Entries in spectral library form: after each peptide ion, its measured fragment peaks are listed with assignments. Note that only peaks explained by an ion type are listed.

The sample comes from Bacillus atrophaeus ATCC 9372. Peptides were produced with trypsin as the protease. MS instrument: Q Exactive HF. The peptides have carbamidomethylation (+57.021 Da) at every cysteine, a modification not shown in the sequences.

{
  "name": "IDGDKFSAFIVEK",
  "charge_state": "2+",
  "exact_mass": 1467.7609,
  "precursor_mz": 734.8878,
  "mzs": [120.080, 129.102, 130.086, 147.112, 201.122, 229.117, 258.144, 276.154, 375.222, 401.165, 488.308, 491.232, 529.264, 534.810, 620.830, 658.311, 676.324, 678.346, 706.404, 725.873, 726.388, 793.452, 940.513, 963.440, 981.465, 1068.596, 1076.526, 1094.540, 1095.546],
  "intensities": [224, 999, 234, 284, 167, 232, 440, 334, 355, 179, 75, 85, 87, 127, 292, 147, 124, 343, 174, 149, 87, 325, 461, 115, 371, 136, 112, 195, 200],
  "assignment": ["imm(F)", "y1-H2O", "y1-NH3", "y1", "a2", "b2", "a3", "y2", "y3", "b4", "y4", "b9^2", "b5", "y9^2", "y11^2", "b6-H2O", "b6", "y12^2", "y6", "prec-H2O^2", "prec-NH3^2", "y7", "y8", "b9-H2O", "b9", "y9", "b10-H2O", "b10", "b10 M+1"]
}
Probability: 99%